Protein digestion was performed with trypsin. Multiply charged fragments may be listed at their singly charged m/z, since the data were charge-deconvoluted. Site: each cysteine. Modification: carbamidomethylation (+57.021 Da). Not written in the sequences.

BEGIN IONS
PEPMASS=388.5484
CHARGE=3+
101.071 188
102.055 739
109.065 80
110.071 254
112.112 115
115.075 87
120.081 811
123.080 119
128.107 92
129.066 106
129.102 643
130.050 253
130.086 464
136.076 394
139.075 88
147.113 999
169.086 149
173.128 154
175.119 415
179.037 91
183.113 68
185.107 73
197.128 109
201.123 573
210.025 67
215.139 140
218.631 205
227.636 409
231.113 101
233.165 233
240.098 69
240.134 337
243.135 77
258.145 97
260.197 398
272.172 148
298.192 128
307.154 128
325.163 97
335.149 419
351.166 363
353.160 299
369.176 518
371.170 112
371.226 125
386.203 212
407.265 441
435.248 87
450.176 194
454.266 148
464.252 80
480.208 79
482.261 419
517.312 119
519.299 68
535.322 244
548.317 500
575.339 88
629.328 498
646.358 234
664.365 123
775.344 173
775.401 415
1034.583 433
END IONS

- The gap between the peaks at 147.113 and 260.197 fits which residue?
  A difference of 113.084 is observed; it matches leucine or isoleucine (L/I), residue mass 113.084.

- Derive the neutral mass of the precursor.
  1162.623 Da, which is the difference m/z − 1.00728 multiplied by 3.

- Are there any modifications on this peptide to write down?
  No, none.

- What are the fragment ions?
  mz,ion
101.071,imm. Q
102.055,a1
120.081,imm. F
129.102,y1-H2O
130.086,y1-NH3
147.113,y1
240.134,b2-H2O
258.145,b2
260.197,y2
369.176,b3-H2O
371.226,KEI internal
407.265,y3
482.261,b4-H2O
517.312,y4-H2O
535.322,y4
646.358,y5-H2O
664.365,y5
1034.583,y8

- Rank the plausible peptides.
  EKEIEQFIK
Confidence: 99%

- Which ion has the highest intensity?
  The ion y1 gives the peak at m/z 147.113; it corresponds to the last residue (K), charge 1+.